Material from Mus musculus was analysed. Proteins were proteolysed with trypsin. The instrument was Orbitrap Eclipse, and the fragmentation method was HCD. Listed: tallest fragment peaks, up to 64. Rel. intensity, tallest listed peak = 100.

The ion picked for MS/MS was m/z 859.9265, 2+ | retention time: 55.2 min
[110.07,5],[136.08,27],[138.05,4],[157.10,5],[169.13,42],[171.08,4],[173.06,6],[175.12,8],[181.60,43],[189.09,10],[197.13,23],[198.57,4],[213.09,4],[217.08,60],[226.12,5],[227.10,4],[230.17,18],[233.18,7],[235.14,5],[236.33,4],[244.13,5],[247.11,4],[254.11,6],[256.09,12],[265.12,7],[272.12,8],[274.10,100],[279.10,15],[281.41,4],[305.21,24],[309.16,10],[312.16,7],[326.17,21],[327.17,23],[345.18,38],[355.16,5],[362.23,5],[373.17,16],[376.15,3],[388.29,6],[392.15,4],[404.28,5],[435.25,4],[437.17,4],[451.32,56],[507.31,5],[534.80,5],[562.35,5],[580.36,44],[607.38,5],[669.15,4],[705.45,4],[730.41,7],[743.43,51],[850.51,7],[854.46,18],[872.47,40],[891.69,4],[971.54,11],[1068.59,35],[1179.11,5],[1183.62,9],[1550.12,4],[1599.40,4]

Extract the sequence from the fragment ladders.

At charge 2+, a precursor m/z of 859.9265 gives a neutral mass of 1717.838 Da.

We read the y series from the C-terminus, starting from water plus a proton (19.018):
y1 451.32: +432.30 = K(+304.21)
y2 580.36: +129.04 = E
y3 743.43: +163.07 = Y
y4 872.47: +129.04 = E
y5 971.54: +99.07 = V
y6 1068.59: +97.05 = P
y7 1183.62: +115.03 = D
Beyond the last y ion, up to the whole peptide (MH+): 535.23 = a stretch of undetermined residues

b series, read from the N-terminus, starting from a proton (1.007):
b2 217.08: +216.07 = a gap that could be D + T, or E + S
b3 274.10: +57.02 = G
b4 373.17: +99.07 = V

b 373.17 plus y 1183.62 differs from the neutral mass plus two protons by 163.06 = Y

What the steps support is [gap 216.07]GVYDPVEYEK[TMTpro]; they leave the rest open.

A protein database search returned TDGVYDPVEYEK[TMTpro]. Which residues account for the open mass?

TD accounts for the 216.07 gap (calc. 216.075).
Calculated mass 1717.837 Da; observed 1717.838 Da.

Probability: 0.99
Fragment matches: immonium Y 136.08, internal GV 157.10, internal PV-CO 169.13, internal DG 173.06, a2 189.09, internal PV 197.13, internal DP 213.09, b2 217.08, b3-H2O 256.09, internal DGV 272.12, b3 274.10, internal YD 279.10, tag ion 305.21, internal DPV 312.16, internal PVE 326.17, a4 345.18, b4-H2O 355.16, b4 373.17, internal YDP 376.15, y1 451.32, y6++ 534.80, y2-H2O 562.35, y2 580.36, y3 743.43, y4-H2O 854.46, y4 872.47, y5 971.54, y6 1068.59, y7 1183.62